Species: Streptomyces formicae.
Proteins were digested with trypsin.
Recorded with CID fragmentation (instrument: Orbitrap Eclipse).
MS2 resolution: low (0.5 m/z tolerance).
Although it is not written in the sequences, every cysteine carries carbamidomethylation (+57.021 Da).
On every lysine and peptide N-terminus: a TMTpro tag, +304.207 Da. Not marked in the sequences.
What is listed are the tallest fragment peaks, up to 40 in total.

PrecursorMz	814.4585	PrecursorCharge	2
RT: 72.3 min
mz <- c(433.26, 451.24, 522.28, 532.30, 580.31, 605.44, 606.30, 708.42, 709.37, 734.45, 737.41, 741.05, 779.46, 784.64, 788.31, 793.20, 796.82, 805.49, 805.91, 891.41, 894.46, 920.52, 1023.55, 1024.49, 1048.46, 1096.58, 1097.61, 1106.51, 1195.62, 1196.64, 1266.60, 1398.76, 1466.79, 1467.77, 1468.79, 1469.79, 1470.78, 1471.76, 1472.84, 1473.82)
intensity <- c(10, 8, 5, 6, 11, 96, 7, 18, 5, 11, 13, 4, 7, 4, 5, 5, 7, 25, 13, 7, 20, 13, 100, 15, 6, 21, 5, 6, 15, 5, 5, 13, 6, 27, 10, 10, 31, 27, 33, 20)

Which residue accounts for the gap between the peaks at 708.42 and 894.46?
A gap of 186.04 fits tryptophan (W), residue mass 186.08.

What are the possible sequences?
  GAFQWEPGK: confident

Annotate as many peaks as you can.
[(1023.55, "b6"), (605.44, "y3"), (805.49, "precursor-18(2+)"), (894.46, "b5"), (708.42, "b4"), (1024.49, "b6+i"), (1195.62, "y7"), (920.52, "y5"), (580.31, "b3"), (734.45, "y4"), (433.26, "b2"), (451.24, "y1"), (606.30, "y3+i"), (1048.46, "y6"), (709.37, "b4+i"), (1266.60, "y8"), (1196.64, "y7+i")]

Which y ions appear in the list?
y1, y3, y4, y5, y6, y7 and y8.